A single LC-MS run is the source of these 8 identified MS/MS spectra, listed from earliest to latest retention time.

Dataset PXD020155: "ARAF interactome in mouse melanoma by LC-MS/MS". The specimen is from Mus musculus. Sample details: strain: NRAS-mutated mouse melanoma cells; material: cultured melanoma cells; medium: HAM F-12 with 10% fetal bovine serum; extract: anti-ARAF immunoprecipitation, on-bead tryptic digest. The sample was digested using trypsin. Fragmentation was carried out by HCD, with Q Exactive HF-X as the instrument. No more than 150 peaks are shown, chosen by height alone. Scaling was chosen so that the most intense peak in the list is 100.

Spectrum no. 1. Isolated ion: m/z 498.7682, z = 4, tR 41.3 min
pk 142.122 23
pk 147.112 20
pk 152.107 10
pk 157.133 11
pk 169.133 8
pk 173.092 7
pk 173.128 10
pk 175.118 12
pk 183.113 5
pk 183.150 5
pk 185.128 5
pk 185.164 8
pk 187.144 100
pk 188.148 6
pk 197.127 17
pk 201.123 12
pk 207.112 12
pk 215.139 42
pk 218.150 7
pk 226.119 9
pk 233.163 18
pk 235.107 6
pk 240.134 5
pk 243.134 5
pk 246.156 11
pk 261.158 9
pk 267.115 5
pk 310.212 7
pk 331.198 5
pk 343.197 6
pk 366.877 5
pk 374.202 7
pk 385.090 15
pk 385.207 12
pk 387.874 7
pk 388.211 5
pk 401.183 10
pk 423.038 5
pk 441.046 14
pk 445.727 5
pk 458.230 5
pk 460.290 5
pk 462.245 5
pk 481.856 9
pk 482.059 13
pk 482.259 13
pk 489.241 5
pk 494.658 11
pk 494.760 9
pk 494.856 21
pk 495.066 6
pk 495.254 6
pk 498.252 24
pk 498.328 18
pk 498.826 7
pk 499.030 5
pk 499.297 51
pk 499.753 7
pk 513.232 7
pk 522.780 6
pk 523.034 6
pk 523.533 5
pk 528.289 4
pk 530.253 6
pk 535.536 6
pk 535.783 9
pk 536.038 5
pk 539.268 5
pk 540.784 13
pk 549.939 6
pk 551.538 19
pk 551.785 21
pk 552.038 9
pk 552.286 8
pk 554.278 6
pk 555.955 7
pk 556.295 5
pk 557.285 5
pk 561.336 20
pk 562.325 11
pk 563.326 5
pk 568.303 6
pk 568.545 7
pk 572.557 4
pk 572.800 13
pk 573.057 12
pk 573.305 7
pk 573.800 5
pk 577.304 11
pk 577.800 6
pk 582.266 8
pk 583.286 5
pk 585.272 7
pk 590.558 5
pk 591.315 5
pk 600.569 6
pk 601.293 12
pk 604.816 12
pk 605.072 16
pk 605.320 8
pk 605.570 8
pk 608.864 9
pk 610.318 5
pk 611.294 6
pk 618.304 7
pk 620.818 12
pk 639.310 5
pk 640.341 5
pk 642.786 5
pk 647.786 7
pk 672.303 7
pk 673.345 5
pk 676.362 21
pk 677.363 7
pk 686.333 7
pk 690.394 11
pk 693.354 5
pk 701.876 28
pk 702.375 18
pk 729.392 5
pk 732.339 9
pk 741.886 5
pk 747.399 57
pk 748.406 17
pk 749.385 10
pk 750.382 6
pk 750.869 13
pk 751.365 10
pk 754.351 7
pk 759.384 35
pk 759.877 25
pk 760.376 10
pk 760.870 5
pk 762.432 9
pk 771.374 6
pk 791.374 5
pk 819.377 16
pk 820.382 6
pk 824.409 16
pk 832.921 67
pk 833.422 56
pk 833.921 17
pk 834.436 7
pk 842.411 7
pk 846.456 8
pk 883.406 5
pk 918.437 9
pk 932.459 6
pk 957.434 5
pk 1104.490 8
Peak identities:
y1: 147.112
a2: 187.144
a2+i: 188.148
b2-H2O: 197.127
y2-NH3: 201.123
b2: 215.139
y2: 218.150
b3-H2O: 310.212
y7(2+): 374.202
y4: 460.290
y5: 561.336
y6: 676.362
y6+i: 677.363
y13-NH3(2+): 693.354
y13(2+): 701.876
y13(2+)+i: 702.375
y7-H2O: 729.392
y7: 747.399
y7+i: 748.406
y14-NH3(2+): 750.869
y14-NH3(2+)+i: 751.365
y14(2+): 759.384
y15-NH3(2+): 824.409
y15(2+): 832.921
y15(2+)+i: 833.422
y15(2+)+2i: 833.921
y8: 846.456
Interpretation: LTIFDARQNSVADTNKAK (prob. 0.99)
PTMs: none
Error: +0.0 ppm
Matched intensity: 37%
Protein: Phosphatidylinositol-3-phosphate phosphatase MTMR1 (Mtmr1, Q9Z2C4)

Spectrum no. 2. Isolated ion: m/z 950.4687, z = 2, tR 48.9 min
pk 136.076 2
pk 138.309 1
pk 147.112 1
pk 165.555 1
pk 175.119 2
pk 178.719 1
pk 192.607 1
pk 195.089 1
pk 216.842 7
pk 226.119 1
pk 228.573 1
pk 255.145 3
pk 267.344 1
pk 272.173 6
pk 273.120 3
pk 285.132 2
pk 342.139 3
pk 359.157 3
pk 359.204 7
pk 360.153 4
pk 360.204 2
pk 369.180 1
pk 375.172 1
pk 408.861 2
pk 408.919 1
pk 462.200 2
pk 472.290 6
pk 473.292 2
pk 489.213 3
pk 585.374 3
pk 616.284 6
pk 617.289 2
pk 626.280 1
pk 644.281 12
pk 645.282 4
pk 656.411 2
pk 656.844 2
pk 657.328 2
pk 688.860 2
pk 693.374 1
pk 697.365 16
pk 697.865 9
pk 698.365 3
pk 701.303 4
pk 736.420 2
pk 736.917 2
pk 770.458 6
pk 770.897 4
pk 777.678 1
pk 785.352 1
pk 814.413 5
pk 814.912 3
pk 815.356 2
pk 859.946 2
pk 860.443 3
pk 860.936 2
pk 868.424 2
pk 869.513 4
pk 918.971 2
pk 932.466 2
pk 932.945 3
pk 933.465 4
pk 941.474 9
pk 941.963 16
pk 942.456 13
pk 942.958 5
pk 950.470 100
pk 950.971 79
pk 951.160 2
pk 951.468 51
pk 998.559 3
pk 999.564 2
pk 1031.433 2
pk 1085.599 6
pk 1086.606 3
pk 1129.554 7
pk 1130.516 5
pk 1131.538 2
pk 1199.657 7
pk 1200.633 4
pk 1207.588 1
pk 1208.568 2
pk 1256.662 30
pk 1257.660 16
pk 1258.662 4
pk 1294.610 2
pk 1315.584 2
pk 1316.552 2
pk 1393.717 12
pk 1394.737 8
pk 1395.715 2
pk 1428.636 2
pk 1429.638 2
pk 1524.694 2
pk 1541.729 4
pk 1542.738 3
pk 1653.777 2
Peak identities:
y1: 175.119
int HG: 195.089
y2-NH3: 255.145
y2: 272.173
b3: 273.120
b4-H2O: 342.139
y3: 359.204
b4: 360.153
y3+i: 360.204
y4: 472.290
y4+i: 473.292
b5-H2O: 489.213
y5: 585.374
a6: 616.284
a6+i: 617.289
b6: 644.281
b6+i: 645.282
y6: 656.411
y13-NH3(2+): 688.860
y13(2+): 697.365
y13(2+)+i: 697.865
y13(2+)+2i: 698.365
b7: 701.303
y7: 770.458
y14(2+): 770.897
y15(2+): 814.413
y15(2+)+i: 814.912
b8: 815.356
y8: 869.513
parent-H2O(2+): 941.474
parent-NH3(2+): 941.963
parent(2+): 950.470
parent(2+)+i: 950.971
parent(2+)+2i: 951.468
y9: 998.559
y9+i: 999.564
b10: 1031.433
y10: 1085.599
y10+i: 1086.606
y11: 1199.657
y12: 1256.662
y12+i: 1257.660
y12+2i: 1258.662
b13: 1315.584
y13: 1393.717
b14: 1428.636
b14+i: 1429.638
b15-NH3: 1524.694
b15: 1541.729
b15+i: 1542.738
Interpretation: SGQSFHGNSEVNAILSPR (prob. 0.99)
PTMs: none
Error: -0.3 ppm
Matched intensity: 80%
Protein: Pumilio homolog 2 (Pum2, Q80U58)

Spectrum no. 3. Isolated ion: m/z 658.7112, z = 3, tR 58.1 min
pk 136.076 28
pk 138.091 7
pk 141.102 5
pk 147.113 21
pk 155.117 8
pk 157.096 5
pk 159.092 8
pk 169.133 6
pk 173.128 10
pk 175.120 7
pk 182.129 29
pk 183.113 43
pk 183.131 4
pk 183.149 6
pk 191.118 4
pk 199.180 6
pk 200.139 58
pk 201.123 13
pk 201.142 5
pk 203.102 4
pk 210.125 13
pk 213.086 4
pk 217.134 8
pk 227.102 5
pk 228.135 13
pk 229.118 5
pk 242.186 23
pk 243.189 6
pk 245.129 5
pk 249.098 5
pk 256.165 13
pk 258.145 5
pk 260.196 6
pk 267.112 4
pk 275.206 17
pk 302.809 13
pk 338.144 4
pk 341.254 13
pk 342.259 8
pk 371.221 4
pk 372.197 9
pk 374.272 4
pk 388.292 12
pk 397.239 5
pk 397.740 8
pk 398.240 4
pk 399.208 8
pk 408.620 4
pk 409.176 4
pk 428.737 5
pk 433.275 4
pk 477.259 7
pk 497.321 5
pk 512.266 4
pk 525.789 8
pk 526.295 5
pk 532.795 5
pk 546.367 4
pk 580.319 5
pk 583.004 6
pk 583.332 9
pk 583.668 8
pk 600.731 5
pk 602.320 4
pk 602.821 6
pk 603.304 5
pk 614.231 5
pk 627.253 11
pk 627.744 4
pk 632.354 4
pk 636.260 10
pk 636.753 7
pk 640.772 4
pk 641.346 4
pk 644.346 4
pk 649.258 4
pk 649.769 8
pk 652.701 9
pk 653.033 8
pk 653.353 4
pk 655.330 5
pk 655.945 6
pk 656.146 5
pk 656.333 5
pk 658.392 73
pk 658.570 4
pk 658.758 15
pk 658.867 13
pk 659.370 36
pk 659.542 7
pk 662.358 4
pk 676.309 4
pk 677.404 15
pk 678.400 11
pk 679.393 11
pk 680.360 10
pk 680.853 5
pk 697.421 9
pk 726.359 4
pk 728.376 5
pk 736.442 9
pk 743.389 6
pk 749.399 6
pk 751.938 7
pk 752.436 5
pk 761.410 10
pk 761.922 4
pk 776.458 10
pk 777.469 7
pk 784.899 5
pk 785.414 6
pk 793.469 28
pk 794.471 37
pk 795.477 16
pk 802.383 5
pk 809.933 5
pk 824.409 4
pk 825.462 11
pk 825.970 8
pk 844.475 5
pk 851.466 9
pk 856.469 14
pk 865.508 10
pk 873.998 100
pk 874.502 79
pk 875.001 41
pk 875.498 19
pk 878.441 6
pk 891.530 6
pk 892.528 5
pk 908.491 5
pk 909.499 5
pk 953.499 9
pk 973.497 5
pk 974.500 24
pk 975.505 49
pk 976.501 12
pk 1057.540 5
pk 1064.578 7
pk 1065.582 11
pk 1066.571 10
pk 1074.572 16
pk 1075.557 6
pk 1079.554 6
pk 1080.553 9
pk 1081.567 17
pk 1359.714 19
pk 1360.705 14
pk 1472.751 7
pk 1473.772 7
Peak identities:
y1: 147.113
a2: 200.139
a2+i: 201.142
b2-H2O: 210.125
b2: 228.135
y2: 275.206
y3: 388.292
y7(2+): 397.740
y7(2+)+i: 398.240
y15(3+): 583.004
parent-H2O(3+): 652.701
parent-H2O(3+)+i: 653.033
y6: 697.421
y13(2+): 751.938
y13(2+)+i: 752.436
y7-H2O: 776.458
b14-H2O(2+): 784.899
b14-NH3(2+): 785.414
y7: 794.471
y7+i: 795.477
y14(2+): 825.462
y14(2+)+i: 825.970
y15(2+): 873.998
y15(2+)+i: 874.502
y15(2+)+2i: 875.001
y15(2+)+3i: 875.498
y8: 891.530
y8+i: 892.528
b8-NH3: 953.499
b9-H2O: 1065.582
b9-NH3: 1066.571
Interpretation: QVPFNEVRLPPPPDIKK (prob. 0.99)
PTMs: none
Error: +1.0 ppm
Matched intensity: 34%
Protein: RNA-binding protein FXR1 (Fxr1, Q61584)
Looks chimeric with: LNRLPAAGVGDMVMATVKK (3+), giving b4 497.321, y6 677.404, b7 736.442, b8 793.469, b11 1064.578, y10 1079.554

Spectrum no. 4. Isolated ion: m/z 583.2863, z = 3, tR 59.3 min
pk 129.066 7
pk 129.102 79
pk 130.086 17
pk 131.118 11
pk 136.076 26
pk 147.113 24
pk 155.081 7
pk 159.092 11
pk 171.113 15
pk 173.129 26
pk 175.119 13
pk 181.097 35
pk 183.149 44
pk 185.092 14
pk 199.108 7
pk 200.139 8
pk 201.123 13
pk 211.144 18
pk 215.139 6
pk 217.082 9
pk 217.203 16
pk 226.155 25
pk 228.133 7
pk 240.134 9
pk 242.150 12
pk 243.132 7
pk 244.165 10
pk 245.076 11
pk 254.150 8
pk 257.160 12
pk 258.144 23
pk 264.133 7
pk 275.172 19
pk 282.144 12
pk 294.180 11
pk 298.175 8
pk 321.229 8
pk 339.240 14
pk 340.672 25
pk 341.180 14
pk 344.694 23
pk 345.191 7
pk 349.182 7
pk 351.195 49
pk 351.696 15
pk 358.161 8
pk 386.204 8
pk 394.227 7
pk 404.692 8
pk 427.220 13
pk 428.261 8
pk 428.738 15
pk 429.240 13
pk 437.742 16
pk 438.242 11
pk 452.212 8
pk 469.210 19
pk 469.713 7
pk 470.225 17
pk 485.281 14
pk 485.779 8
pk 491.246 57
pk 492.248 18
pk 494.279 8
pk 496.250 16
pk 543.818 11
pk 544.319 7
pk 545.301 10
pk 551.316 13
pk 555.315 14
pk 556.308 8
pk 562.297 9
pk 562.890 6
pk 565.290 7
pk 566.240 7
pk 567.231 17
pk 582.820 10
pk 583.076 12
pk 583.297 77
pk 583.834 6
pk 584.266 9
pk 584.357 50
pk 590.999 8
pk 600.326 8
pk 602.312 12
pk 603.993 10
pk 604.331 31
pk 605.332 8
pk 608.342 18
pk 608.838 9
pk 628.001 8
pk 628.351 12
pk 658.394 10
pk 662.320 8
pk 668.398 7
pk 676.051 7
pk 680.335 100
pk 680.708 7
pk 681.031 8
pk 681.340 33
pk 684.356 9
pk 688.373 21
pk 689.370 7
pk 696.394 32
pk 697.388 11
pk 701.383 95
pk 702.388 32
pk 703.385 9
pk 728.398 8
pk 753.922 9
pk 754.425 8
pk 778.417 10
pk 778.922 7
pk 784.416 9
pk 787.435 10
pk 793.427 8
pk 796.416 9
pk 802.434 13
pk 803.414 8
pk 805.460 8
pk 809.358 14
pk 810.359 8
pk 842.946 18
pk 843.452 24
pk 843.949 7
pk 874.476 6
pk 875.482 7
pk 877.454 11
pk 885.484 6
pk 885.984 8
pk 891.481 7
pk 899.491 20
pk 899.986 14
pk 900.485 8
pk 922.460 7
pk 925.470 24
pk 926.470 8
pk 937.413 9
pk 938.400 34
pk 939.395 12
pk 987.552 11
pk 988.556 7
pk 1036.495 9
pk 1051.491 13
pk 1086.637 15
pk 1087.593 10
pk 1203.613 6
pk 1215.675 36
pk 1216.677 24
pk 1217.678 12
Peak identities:
y1: 175.119
y6(2+): 340.672
y3: 349.182
b7-H2O(2+): 404.692
b8-H2O(2+): 469.210
b8-H2O(2+)+i: 469.713
y4: 496.250
b5-H2O: 566.240
b5-NH3: 567.231
y6-H2O: 662.320
y6: 680.335
y6+i: 681.340
y7: 793.427
b7-NH3: 809.358
b7-NH3+i: 810.359
y8: 922.460
b8-H2O: 937.413
b8-NH3: 938.400
y9: 1051.491
Interpretation: QGFNHLEELPSFSSR (prob. 0.90)
PTMs: none
Error: +2.6 ppm
Matched intensity: 15%
Protein: [F-actin]-monooxygenase MICAL2 (Mical2, Q8BML1)
Looks chimeric with: KPLPDHVSIVEPKDEILPTTPISEQK (5+), giving y1 147.113, b2 226.155, y2 275.172, b3 339.240, y4 491.246, b5 551.316, y5 604.331, b6 688.373, y6 701.383, y7 802.434, b8 874.476, b11 1215.675

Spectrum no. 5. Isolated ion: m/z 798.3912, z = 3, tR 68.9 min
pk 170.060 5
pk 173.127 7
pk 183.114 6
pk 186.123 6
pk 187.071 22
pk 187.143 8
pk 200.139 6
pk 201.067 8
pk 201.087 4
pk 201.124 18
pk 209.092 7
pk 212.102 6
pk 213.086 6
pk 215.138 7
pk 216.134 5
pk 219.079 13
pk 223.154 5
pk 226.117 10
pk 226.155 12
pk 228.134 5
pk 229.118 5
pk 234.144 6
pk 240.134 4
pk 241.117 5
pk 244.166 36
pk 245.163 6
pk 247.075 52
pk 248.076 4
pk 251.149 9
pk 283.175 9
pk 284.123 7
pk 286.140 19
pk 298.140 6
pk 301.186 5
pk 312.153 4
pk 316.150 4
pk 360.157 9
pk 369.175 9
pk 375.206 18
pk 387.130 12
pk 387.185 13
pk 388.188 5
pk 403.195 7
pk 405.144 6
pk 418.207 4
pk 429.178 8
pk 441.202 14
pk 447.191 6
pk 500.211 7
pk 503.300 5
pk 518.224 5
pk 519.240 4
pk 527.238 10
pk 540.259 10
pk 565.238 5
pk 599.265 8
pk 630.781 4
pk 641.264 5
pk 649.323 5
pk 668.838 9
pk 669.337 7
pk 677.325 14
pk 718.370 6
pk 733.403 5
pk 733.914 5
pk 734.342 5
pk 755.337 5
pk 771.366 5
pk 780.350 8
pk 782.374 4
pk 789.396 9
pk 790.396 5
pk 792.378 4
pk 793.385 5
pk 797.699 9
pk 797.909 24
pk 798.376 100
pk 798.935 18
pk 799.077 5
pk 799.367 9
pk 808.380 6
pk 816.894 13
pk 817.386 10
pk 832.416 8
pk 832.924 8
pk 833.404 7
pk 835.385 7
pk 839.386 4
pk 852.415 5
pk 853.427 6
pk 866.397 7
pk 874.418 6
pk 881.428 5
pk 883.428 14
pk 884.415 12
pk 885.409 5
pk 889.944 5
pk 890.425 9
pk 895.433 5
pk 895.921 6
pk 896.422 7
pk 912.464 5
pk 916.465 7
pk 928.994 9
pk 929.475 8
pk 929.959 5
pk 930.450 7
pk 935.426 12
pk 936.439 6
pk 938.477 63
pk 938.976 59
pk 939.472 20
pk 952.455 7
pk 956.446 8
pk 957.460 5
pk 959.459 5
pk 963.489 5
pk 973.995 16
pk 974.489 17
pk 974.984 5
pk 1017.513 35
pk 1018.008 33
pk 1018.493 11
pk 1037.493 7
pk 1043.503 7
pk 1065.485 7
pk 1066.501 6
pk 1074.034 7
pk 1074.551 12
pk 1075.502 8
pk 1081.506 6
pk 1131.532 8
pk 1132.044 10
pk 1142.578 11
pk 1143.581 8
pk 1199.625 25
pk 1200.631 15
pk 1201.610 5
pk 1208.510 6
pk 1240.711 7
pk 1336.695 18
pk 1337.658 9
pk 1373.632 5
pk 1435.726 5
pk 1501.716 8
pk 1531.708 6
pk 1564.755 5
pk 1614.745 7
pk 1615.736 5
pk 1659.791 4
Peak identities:
a2: 219.079
y2-H2O: 226.155
y2: 244.166
b2: 247.075
b2+i: 248.076
int APD: 284.123
int DIS-H2O: 298.140
int PDV: 312.153
int DIS: 316.150
b3: 360.157
y3: 375.206
int DISA: 387.185
int DISA+i: 388.188
b4-H2O: 429.178
b4: 447.191
b5-H2O: 500.211
y4: 503.300
b5: 518.224
y11(2+): 668.838
y11(2+)+i: 669.337
int PDVEVH: 677.325
y12(2+): 718.370
parent-H2O(3+): 792.378
y15-NH3(2+): 881.428
y15(2+): 889.944
y16-H2O(2+): 929.475
y16-NH3(2+): 929.959
y16(2+): 938.477
y16(2+)+i: 938.976
y16(2+)+2i: 939.472
y17(2+): 973.995
y17(2+)+i: 974.489
y17(2+)+2i: 974.984
y18(2+): 1017.513
y18(2+)+i: 1018.008
b19-H2O(2+): 1066.501
y19(2+): 1074.034
b19(2+): 1075.502
y10: 1199.625
y10+i: 1200.631
y11: 1336.695
y12: 1435.726
Interpretation: MDISAPDVEVHGPEWNLKMPK (prob. 0.99)
PTMs: none
Error: -1.6 ppm
Matched intensity: 40%
Protein: AHNAK nucleoprotein (Ahnak, E9Q616)

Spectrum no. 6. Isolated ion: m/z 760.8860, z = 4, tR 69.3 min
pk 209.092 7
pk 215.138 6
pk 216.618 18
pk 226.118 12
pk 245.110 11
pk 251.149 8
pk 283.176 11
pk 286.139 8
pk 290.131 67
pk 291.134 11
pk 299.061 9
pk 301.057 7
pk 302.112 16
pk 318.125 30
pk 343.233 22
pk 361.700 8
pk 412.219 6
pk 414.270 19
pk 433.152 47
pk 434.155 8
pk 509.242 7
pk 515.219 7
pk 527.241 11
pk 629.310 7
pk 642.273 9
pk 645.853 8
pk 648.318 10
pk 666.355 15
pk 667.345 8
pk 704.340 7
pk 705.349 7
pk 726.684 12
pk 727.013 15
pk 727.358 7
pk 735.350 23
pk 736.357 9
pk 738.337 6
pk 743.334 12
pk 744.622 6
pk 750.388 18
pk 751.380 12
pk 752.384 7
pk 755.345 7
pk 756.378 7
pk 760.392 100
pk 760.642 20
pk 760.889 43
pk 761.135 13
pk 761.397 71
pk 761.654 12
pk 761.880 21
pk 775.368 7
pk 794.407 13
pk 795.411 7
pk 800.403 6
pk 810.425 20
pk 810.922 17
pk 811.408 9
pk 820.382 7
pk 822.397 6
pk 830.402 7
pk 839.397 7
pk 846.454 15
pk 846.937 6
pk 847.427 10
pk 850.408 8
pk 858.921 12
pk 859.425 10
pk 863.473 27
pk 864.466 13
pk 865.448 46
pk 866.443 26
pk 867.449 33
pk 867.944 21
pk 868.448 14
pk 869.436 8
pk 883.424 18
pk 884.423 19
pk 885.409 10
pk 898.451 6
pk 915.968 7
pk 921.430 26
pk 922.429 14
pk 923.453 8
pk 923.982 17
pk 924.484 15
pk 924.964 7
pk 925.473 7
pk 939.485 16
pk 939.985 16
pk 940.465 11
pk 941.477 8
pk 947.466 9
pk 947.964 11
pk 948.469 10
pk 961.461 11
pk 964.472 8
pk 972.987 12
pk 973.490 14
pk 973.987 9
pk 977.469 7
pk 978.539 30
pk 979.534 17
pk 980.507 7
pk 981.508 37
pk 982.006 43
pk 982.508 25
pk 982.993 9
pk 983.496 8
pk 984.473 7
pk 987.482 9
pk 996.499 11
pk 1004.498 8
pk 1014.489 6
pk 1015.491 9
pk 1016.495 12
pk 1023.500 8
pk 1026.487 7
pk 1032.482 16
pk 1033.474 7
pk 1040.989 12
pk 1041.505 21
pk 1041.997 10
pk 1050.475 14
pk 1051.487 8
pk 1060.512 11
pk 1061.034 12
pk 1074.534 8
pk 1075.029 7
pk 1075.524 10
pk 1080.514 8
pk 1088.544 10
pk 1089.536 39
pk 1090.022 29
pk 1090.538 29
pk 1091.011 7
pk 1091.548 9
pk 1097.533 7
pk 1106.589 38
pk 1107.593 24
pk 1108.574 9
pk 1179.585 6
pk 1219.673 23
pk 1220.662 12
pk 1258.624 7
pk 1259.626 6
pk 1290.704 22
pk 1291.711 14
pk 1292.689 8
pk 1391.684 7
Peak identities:
b5: 509.242
y5: 648.318
y17(3+): 726.684
y17(3+)+i: 727.013
y6: 735.350
y6+i: 736.357
b7: 750.388
parent-H2O(4+): 756.378
b15(2+): 846.454
b8: 863.473
y7: 921.430
y7+i: 922.429
b16(2+): 939.485
b16(2+)+i: 939.985
y16(2+): 1040.989
y8: 1050.475
y8+i: 1051.487
y17-H2O(2+): 1080.514
y17(2+): 1089.536
Interpretation: GQSVHQLLPPTYRDVWLEWSDEEKK (prob. 0.90)
PTMs: none
Error: +1.9 ppm
Matched intensity: 13%
Protein: ATP-dependent RNA helicase DHX29 (Dhx29, Q6PGC1)

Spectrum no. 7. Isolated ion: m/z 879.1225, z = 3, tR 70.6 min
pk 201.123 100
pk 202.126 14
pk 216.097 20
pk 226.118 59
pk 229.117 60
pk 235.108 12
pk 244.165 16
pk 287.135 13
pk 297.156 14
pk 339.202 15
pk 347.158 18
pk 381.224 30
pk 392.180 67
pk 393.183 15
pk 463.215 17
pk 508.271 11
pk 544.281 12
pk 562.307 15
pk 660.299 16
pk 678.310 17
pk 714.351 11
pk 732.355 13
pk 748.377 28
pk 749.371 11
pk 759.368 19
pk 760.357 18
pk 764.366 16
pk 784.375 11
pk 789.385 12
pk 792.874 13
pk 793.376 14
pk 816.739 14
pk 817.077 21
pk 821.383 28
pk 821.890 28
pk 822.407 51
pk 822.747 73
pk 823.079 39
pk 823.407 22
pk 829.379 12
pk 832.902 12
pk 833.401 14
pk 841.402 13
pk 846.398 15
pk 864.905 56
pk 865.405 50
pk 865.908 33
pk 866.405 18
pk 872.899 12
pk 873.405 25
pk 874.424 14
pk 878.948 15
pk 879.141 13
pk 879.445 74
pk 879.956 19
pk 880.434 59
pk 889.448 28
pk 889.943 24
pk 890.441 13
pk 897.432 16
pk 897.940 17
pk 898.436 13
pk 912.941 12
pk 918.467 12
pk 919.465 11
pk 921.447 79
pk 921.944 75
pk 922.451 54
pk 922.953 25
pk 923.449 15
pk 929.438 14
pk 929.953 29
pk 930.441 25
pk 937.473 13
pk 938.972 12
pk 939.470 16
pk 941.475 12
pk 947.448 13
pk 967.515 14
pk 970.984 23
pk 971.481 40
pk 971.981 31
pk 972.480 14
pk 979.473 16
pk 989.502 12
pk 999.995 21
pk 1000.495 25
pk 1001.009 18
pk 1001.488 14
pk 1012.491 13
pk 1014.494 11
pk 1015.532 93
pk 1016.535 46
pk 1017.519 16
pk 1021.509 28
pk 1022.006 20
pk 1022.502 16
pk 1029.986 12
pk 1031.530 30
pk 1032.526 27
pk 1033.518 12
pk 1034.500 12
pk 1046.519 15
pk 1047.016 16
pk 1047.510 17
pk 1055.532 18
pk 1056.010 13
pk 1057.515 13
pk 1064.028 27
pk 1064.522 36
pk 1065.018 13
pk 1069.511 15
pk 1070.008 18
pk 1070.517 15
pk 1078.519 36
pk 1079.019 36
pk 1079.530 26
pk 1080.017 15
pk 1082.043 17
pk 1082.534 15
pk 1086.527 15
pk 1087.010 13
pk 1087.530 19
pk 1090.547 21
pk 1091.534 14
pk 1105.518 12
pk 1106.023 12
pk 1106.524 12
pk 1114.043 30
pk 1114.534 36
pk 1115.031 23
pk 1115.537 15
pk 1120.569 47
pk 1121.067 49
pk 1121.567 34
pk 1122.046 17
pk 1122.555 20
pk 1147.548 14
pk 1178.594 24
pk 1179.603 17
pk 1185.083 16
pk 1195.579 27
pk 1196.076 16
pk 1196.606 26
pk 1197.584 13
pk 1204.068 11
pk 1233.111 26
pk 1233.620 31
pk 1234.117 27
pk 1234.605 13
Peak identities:
y3: 381.224
y4: 544.281
y6: 732.355
y7-NH3: 829.379
y14(2+): 833.401
y7: 846.398
y8-H2O: 929.438
y8: 947.448
y16(2+): 971.481
y16(2+)+i: 971.981
y16(2+)+2i: 972.480
y17(2+): 999.995
y17(2+)+i: 1000.495
b19(2+): 1046.519
b19(2+)+i: 1047.016
y18-NH3(2+): 1055.532
y18(2+): 1064.028
y18(2+)+i: 1064.522
y18(2+)+2i: 1065.018
y19(2+): 1120.569
y19(2+)+i: 1121.067
y19(2+)+2i: 1121.567
y10: 1147.548
y21(2+): 1233.111
y21(2+)+i: 1233.620
y21(2+)+2i: 1234.117
Interpretation: AVPQLQGYLRSQFSLTNGMYPHK (prob. 0.99)
PTMs: none
Error: +3.0 ppm
Matched intensity: 17%
Protein: Large ribosomal subunit protein eL6 (Rpl6, P47911)
Looks chimeric with: DLYANNVLSGGTTMYPGIADRM(+15.99)QK (3+), giving b2 229.117, b3 392.180, b4 463.215, y6 764.366, y9 1031.530, b10 1047.510

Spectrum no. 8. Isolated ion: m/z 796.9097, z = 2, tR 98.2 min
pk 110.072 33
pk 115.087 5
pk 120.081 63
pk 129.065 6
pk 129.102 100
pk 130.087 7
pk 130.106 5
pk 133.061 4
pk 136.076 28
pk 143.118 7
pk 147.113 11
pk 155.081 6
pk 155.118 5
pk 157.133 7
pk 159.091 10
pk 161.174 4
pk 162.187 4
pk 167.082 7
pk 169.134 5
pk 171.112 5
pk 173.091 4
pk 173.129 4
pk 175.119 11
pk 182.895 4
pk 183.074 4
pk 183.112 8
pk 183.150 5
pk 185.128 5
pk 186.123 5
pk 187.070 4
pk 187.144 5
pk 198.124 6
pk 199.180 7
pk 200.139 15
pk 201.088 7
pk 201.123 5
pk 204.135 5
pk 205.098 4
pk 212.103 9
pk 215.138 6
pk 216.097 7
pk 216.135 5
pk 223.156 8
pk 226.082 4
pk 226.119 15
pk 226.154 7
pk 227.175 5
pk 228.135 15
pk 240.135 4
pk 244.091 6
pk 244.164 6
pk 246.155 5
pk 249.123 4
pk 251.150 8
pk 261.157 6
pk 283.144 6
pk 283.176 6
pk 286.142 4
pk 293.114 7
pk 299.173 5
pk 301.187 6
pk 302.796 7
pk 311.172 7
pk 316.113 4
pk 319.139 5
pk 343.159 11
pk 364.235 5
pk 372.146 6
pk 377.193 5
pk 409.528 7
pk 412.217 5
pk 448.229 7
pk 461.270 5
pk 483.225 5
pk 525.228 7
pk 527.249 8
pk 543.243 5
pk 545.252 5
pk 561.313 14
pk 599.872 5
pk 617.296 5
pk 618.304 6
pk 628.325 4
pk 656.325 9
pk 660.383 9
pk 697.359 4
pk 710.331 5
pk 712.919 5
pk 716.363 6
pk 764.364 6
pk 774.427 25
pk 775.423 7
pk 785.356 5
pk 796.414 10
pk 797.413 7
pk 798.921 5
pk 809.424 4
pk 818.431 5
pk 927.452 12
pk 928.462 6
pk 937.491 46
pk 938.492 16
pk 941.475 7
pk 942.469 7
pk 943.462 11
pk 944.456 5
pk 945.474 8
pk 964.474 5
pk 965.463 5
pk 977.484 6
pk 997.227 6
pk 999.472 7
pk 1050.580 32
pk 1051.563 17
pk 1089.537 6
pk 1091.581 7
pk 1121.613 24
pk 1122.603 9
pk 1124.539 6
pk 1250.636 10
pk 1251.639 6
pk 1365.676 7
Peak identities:
immonium Y: 136.076
y1: 175.119
a3: 200.139
b3: 228.135
y2: 246.155
int DEA: 316.113
b4: 343.159
y3: 377.193
y4: 448.229
b6-H2O: 525.228
b6: 543.243
y5: 561.313
a7: 628.325
b7: 656.325
y6: 660.383
y7: 774.427
y8: 937.491
y8+i: 938.492
y9: 1050.580
y10: 1121.613
y11: 1250.636
y11+i: 1251.639
y12: 1365.676
Interpretation: GGLDEALYNVIAMAR (prob. 0.99)
PTMs: none
Error: +1.3 ppm
Matched intensity: 29%
Protein: Selenocysteine insertion sequence-binding protein 2-like (Secisbp2l, Q6A098)